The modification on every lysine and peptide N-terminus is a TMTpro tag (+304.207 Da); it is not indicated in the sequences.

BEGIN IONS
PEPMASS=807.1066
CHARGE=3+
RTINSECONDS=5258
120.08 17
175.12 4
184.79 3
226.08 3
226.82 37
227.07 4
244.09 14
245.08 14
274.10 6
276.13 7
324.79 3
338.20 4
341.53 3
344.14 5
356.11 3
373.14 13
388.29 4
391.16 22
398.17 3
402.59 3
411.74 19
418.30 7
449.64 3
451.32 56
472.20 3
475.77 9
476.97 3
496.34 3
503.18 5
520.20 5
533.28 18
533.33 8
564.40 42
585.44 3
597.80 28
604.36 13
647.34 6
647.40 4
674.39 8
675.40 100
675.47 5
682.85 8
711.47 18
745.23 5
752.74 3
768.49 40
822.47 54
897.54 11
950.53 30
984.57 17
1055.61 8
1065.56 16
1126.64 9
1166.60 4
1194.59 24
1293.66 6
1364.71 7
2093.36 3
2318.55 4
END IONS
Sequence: IDAAFQDEVAASEGFLK 0.99
Formula: C97[13C]14H173N21[15N]4O34
Calculated monoisotopic mass: 2418.2928 Da
Precursor error: +2.1 ppm
Bonds covered: 16 of 16
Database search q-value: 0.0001
Neutral mass: 2418.298 Da
Order not shown by the fragments: none
Interpreted peaks:
| m/z | ion |
|---|---|
| 451.32 | y1 |
| 564.40 | y2 |
| 711.47 | y3 |
| 768.49 | y4 |
| 897.54 | y5 |
| 984.57 | y6 |
| 1055.61 | y7 |
| 1126.64 | y8 |
| 418.30 | b1 |
| 533.33 | b2 |
| 604.36 | b3 |
| 675.40 | b4 |
| 822.47 | b5 |
| 950.53 | b6 |
| 1065.56 | b7 |
| 1194.59 | b8 |
| 1293.66 | b9 |
| 1364.71 | b10 |
| 647.40 | a4 |
| 1166.60 | a8 |
| 227.07 | int. DE-H2O |
| 244.09 | int. QD |
| 245.08 | int. DE |
| 274.10 | int. SEG |
| 276.13 | int. FQ |
| 344.14 | int. DEV |
| 373.14 | int. QDE |
| 391.16 | int. FQD |
| 520.20 | int. FQDE |
| 120.08 | F immonium |

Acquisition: Proteins were cut into peptides with trypsin. Spectra were acquired on Orbitrap Fusion Lumos.